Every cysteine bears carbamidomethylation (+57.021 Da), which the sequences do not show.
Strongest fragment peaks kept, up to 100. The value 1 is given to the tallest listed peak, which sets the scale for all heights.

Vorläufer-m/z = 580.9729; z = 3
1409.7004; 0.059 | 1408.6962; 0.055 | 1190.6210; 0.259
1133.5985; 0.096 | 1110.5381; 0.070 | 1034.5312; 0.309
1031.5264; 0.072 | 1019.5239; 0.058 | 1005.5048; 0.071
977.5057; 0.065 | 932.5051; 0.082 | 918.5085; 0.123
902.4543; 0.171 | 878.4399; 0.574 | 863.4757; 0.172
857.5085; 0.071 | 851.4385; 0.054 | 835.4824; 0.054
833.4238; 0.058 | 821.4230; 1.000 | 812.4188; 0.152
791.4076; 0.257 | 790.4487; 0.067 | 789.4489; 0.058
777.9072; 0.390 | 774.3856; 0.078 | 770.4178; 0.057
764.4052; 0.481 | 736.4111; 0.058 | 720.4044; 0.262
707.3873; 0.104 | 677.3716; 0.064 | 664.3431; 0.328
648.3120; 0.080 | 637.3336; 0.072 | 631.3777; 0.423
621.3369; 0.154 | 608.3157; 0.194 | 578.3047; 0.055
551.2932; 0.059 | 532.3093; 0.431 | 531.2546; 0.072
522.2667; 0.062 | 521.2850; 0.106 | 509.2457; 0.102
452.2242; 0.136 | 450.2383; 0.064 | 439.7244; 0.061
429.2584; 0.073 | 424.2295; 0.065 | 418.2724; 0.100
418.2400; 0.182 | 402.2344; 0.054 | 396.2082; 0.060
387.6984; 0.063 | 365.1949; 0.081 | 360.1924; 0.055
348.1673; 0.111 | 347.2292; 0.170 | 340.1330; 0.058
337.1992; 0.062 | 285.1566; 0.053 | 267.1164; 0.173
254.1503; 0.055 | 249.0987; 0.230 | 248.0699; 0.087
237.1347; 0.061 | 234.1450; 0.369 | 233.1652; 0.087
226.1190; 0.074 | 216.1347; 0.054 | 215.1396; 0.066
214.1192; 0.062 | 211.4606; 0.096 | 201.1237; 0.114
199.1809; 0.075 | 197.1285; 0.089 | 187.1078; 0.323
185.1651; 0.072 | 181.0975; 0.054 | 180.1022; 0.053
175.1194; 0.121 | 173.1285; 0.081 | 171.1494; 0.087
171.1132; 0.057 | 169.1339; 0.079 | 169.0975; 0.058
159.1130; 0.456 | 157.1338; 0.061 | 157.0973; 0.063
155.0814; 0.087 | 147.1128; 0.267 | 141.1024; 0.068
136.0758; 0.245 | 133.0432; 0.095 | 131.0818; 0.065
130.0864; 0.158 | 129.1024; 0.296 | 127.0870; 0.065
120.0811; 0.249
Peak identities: 147.1128 -> y1 +K, 234.1450 -> y2 +S, 347.2292 -> y3 +L, 532.3093 -> y5 +NA, 631.3777 -> y6 +V, 791.4076 -> y7 +C, 396.2082 -> y7^2, 878.4399 -> y8 +S, 439.7244 -> y8^2, 977.5057 -> y9 +V, 1034.5312 -> y10 +G, 1133.5985 -> y11 +V, 1190.6210 -> y12 +G, 664.3431 -> y13^2 +H, 777.9072 -> y16^2 +GGL, 821.4230 -> y17^2 +S, 187.1078 -> b2 +VS, 551.2932 -> b6, 608.3157 -> b7 +G, 707.3873 -> b8 +V, 764.4052 -> b9 +G, 863.4757 -> b10 +V, 1110.5381 -> b12 +SC, 129.1024 -> y1-H2O, 130.0864 -> y1-NH3, 201.1237 -> y4-NH3^2, 774.3856 -> y7-NH3, 387.6984 -> y7-NH3^2, 812.4188 -> y17-H2O^2, 169.0975 -> b2-H2O, 226.1190 -> b3-H2O, 159.1130 -> a2, 216.1347 -> a3, 736.4111 -> a9, 835.4824 -> a10, 157.0973 -> int(GV), 171.1132 -> int(GL), 214.1192 -> int(VN), 248.0699 -> int(SC), 285.1566 -> int(VNA), 365.1949 -> int(GGLH), 133.0432 -> imm(C(cam))
Putative peptide: VSGGLHGVGVSCVNALSK
Match confidence: very high, 99%
Mods: only the fixed ones; Calculated mass: 1739.8989 Da; Cleavages seen: 14 of 17; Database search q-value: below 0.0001; Protein's organism: Cupriavidus necator; Measured neutral mass: 1739.897 Da; Residues the ladder does not order: G3-L5, N14-A15

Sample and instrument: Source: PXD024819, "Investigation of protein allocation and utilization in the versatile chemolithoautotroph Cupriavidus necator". Sample organism: Cupriavidus necator H16. The study asks how the chemolithoautotroph Cupriavidus necator H16 allocates its proteome across growth conditions. Cells were grown in chemostats limited by fructose, formate, succinate or ammonium, with the dilution (growth) rate raised stepwise from 0.05 to 0.25 per hour. Steady-state proteomes were quantified label-free and used to constrain a resource balance analysis model. Sample conditions: strain: H16 (DSM 428); genome: GCA_000009285.2; material: whole cells; setting: chemostat steady state; medium: minimal medium, ammonium limitation (fructose carbon source); dilution rate: 0.25 per hour. Enzymatic digestion was performed using trypsin. Instrument: Q Exactive HF; fragmentation: HCD.